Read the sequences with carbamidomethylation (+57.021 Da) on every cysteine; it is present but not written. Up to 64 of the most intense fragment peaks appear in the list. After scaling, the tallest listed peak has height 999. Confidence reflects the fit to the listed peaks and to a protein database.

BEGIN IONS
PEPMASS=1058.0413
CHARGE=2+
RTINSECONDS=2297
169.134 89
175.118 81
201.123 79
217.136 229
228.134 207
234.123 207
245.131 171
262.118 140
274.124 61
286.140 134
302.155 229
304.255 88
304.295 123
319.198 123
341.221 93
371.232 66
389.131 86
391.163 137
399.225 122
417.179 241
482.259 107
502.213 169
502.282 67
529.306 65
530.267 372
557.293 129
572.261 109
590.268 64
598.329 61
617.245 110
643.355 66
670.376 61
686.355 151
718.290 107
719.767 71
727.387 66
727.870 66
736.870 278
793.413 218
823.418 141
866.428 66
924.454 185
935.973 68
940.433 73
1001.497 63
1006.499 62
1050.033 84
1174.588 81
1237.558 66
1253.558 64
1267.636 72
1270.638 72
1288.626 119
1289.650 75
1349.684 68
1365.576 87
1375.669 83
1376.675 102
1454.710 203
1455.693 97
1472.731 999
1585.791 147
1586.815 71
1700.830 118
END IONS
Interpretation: IMGLDLPSGGHLTHGFYTAK
Confidence: almost certain
Modified residues: none
Chemical formula: C96H147N25O27S
Theoretical neutral mass: 2114.0619 Da
Bond coverage: 14 of 19
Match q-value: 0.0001
Taxon: Toxoplasma gondii
Precursor neutral mass: 2114.068 Da
Annotated peaks: {"319.198": "y3", "482.259": "y4", "686.355": "y6", "823.418": "y7", "924.454": "y8", "1174.588": "y10", "1288.626": "y12", "1375.669": "y13", "1472.731": "y14", "736.870": "y14²⁺", "1585.791": "y15", "793.413": "y15²⁺", "1700.830": "y16", "935.973": "y18²⁺", "1001.497": "y19²⁺", "245.131": "b2", "302.155": "b3", "530.267": "b5", "643.355": "b6", "201.123": "y2-NH3", "1270.638": "y12-H2O", "1454.710": "y14-H2O", "1455.693": "y14-NH3", "727.870": "y14-H2O²⁺", "866.428": "b9-H2O", "217.136": "a2", "286.140": "int. GLD", "399.225": "int. GLDL", "417.179": "int. MGLD", "1376.675": "y13 M+1"}

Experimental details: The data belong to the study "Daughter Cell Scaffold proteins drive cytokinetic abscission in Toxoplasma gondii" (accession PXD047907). The sample under study is from Toxoplasma gondii GT1. The study characterises Daughter Cell Scaffold proteins (DCS1, DCS2, PP2A-B2/DCS3) needed for cytokinetic abscission in Toxoplasma gondii tachyzoites. HA-tagged auxin-degradable strains and the parental Tir1 strain were used in anti-HA co-immunoprecipitations, with input and bound fractions analysed by mass spectrometry to find interacting partners. The proteins had been digested by trypsin. The instrument in this experiment was Q Exactive.